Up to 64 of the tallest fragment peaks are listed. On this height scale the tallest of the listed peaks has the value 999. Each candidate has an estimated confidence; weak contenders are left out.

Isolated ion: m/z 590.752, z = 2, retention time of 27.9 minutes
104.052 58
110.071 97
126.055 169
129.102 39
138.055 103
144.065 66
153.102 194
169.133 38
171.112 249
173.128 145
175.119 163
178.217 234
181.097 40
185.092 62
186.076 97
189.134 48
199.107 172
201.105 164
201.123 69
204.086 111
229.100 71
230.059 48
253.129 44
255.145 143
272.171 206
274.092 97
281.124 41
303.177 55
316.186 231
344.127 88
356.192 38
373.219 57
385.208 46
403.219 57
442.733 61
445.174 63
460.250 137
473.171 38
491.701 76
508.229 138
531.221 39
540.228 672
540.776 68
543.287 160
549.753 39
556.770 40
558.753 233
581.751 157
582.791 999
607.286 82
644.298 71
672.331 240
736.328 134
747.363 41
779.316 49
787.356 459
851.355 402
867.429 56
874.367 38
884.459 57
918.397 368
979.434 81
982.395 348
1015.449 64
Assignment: TPMDEM(ox)STPR (0.99)
PTMs: oxidation on M6; Formula: C46H77N13O19S2; Neutral mass: 1179.489 Da; Order not shown by the fragments: none
Peak annotations: 540.23 (y9^2), 787.36 (y7-CH4SO), 851.36 (y7), 918.40 (y8-CH4SO), 982.40 (y8), 171.11 (a2), 672.33 (y6-CH4SO), 558.75 (p-CH4SO^2), 272.17 (y2), 199.11 (b2), 175.12 (y1), 543.29 (y5-CH4SO), 581.75 (p-H2O^2), 255.15 (y2-NH3), 508.23 (y9-CH4SO^2), 460.25 (y4), 736.33 (y6), 344.13 (internal PMD), 607.29 (y5), 491.70 (y8^2), 1015.45 (y9-CH4SO), 445.17 (b4), 104.05 (imm M), 373.22 (y3), 181.10 (b2-H2O), 531.22 (y9-H2O^2), 473.17 (internal PMDE), 356.19 (y3-NH3)

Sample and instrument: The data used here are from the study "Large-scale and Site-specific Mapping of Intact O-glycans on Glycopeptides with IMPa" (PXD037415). Species in the dataset: Homo sapiens and Mus musculus. Digestion enzyme: trypsin. Fragmentation was carried out by HCD, with Orbitrap Fusion Lumos as the instrument.